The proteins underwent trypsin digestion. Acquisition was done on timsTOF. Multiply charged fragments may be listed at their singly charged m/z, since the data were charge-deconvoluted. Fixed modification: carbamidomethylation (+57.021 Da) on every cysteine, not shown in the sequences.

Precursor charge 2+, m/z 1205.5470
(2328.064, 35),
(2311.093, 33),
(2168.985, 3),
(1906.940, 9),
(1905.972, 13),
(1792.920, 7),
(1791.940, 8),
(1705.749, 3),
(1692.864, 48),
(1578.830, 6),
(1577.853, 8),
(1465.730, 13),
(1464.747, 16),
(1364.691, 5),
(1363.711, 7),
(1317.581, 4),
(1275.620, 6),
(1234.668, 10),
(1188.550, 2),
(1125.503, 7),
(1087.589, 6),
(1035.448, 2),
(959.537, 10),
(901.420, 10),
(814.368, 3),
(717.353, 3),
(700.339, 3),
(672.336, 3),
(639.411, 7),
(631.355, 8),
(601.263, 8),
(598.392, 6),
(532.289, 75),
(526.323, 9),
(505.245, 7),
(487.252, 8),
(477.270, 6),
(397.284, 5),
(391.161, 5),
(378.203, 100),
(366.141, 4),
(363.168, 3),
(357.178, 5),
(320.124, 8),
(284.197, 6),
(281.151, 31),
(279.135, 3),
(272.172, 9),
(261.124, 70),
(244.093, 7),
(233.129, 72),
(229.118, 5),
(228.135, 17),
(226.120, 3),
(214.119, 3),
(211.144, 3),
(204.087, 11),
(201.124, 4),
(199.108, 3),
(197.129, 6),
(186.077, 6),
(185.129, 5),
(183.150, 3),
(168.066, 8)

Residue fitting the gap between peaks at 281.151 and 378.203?
The difference is 97.052, which corresponds to proline (P), residue mass 97.053.

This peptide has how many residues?
It contains 21 residues.

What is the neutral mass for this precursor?
By the relation M = (m/z − 1.00728) × 2, M is 2409.079 Da.

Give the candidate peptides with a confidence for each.
ALVLELCCNDESGEDVEVPYV - 0.99

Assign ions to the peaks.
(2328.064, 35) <unassigned>,
(2311.093, 33) <unassigned>,
(2168.985, 3) <unassigned>,
(1906.940, 9) <unassigned>,
(1905.972, 13) <unassigned>,
(1792.920, 7) <unassigned>,
(1791.940, 8) <unassigned>,
(1705.749, 3) <unassigned>,
(1692.864, 48) <unassigned>,
(1578.830, 6) <unassigned>,
(1577.853, 8) <unassigned>,
(1465.730, 13) <unassigned>,
(1464.747, 16) <unassigned>,
(1364.691, 5) <unassigned>,
(1363.711, 7) <unassigned>,
(1317.581, 4) <b11>,
(1275.620, 6) <unassigned>,
(1234.668, 10) <unassigned>,
(1188.550, 2) <b10>,
(1125.503, 7) <unassigned>,
(1087.589, 6) <unassigned>,
(1035.448, 2) <unassigned>,
(959.537, 10) <unassigned>,
(901.420, 10) <unassigned>,
(814.368, 3) <unassigned>,
(717.353, 3) <unassigned>,
(700.339, 3) <unassigned>,
(672.336, 3) <unassigned>,
(639.411, 7) <b6>,
(631.355, 8) <unassigned>,
(601.263, 8) <unassigned>,
(598.392, 6) <unassigned>,
(532.289, 75) <unassigned>,
(526.323, 9) <b5>,
(505.245, 7) <unassigned>,
(487.252, 8) <unassigned>,
(477.270, 6) <y4>,
(397.284, 5) <b4>,
(391.161, 5) <unassigned>,
(378.203, 100) <y3>,
(366.141, 4) <unassigned>,
(363.168, 3) <unassigned>,
(357.178, 5) <unassigned>,
(320.124, 8) <unassigned>,
(284.197, 6) <b3>,
(281.151, 31) <y2>,
(279.135, 3) <unassigned>,
(272.172, 9) <unassigned>,
(261.124, 70) <unassigned>,
(244.093, 7) <unassigned>,
(233.129, 72) <unassigned>,
(229.118, 5) <unassigned>,
(228.135, 17) <unassigned>,
(226.120, 3) <unassigned>,
(214.119, 3) <unassigned>,
(211.144, 3) <unassigned>,
(204.087, 11) <unassigned>,
(201.124, 4) <unassigned>,
(199.108, 3) <unassigned>,
(197.129, 6) <unassigned>,
(186.077, 6) <unassigned>,
(185.129, 5) <b2>,
(183.150, 3) <unassigned>,
(168.066, 8) <unassigned>

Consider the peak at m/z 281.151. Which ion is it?
The peak at m/z 281.151 is y2: the last 2 residues (YV), charge 1+.